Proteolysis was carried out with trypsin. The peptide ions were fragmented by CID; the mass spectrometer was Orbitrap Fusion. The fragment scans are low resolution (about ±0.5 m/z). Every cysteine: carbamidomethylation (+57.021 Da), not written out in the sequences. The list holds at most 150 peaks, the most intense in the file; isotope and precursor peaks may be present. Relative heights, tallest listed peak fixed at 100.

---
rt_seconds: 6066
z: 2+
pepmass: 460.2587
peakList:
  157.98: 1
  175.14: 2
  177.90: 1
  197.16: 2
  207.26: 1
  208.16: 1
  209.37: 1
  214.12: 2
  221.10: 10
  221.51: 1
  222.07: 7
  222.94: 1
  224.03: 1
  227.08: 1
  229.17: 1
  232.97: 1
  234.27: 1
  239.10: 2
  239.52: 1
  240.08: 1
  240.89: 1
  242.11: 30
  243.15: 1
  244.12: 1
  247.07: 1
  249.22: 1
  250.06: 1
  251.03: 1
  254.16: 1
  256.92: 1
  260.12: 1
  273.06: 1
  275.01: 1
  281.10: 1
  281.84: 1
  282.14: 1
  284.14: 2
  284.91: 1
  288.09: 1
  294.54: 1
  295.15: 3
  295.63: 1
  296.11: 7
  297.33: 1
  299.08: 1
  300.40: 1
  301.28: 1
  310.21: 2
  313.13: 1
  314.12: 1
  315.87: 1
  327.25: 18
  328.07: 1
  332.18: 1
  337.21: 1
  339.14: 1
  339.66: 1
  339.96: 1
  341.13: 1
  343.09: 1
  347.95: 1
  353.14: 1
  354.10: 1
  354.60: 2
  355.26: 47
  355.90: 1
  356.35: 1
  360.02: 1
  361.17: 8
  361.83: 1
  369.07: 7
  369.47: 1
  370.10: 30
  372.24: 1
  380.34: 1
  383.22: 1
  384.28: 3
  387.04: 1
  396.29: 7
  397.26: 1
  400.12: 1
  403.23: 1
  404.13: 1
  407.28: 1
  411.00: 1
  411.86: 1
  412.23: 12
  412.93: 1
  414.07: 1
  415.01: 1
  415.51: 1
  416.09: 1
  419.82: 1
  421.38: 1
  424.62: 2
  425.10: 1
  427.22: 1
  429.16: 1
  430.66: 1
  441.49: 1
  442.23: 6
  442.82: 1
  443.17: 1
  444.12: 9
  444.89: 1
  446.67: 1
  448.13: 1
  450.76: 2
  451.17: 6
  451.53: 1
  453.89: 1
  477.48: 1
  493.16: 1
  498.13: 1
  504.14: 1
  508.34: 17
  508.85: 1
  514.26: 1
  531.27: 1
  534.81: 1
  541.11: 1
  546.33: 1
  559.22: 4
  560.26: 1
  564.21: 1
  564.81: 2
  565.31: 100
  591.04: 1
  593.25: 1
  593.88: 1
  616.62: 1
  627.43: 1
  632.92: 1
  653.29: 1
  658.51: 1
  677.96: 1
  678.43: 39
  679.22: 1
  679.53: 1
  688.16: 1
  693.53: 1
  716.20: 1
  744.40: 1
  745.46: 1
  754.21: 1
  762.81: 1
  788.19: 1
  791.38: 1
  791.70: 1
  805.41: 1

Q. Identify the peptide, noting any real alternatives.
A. AGILGFWR
Reliability: 99%

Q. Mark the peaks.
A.
| m/z | ion |
|---|---|
| 565.31 | y(4)+ |
| 355.26 | b(4)+ |
| 678.43 | y(5)+ |
| 242.11 | b(3)+ |
| 327.25 | a(4)+ |
| 508.34 | y(3)+ |
| 412.23 | b(5)+ |
| 361.17 | y(2)+ |
| 396.29 | y(6)++ |
| 451.17 | precursor-H2O++ |
| 559.22 | b(6)+ |
| 384.28 | a(5)+ |
| 175.14 | y(1)+ |
| 560.26 | b(6)+ 13C |

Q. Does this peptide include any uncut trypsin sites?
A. No missed sites.

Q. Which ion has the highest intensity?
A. m/z 565.31 = y(4)+; the last 4 residues (GFWR), charge 1+.

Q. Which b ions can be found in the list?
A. b3, b4, b5 and b6.

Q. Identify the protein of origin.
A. Uncharacterized protein (AB1Y20_014989, A0AB34JZE3), residues 156 to 163.